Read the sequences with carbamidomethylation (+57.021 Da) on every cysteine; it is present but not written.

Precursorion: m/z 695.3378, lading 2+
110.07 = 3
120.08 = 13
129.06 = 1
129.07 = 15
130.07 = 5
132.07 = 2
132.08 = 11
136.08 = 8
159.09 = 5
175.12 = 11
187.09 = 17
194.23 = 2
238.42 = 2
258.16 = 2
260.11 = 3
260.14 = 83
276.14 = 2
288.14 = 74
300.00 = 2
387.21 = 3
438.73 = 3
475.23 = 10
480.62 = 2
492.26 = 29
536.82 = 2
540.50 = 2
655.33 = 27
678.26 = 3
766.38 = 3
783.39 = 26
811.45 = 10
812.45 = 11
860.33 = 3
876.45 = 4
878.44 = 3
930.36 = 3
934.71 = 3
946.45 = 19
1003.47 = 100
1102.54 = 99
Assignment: TWVGYQYPGYR
Confidence in the match: confident
Lower-ranked matches: -
Modifications: none
Elemental formula: C67H88N16O17
Precursor mass error: +7.0 ppm
Residues the ladder does not order: T1-W2, P8-Y10
Identified fragments: [(1003.47, "y8"), (1102.54, "y9"), (260.14, "a2"), (288.14, "b2"), (492.26, "y4"), (655.33, "y5"), (783.39, "y6"), (946.45, "y7"), (175.12, "y1"), (475.23, "y4-17"), (136.08, "imm Y"), (159.09, "imm W"), (387.21, "b3")]

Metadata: The sample was prepared from Homo sapiens. Fragmentation | HCD.